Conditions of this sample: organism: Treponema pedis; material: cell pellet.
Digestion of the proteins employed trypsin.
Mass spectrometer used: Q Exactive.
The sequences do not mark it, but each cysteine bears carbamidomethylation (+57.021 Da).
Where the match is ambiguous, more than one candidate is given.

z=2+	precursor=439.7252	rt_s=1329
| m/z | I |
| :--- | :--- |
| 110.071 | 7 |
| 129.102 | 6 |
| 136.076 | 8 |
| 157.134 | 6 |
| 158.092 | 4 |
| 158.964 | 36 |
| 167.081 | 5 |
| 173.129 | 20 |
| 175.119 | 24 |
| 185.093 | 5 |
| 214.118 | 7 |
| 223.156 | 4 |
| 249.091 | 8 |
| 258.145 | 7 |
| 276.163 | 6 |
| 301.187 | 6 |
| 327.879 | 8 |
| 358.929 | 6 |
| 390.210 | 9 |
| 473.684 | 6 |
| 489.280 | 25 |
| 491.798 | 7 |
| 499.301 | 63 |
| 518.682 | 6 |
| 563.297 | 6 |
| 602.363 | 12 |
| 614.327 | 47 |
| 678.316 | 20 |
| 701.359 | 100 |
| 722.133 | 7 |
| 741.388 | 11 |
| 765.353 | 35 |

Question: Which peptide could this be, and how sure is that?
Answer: M[+15.9949]ELVNTR
Chance of being right: 0.99
Lower-ranked matches: none found

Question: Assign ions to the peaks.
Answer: 489.280 = y4, 175.119 = y1, 602.363 = y5, 390.210 = y3, 249.091 = a2, 158.092 = y1-NH3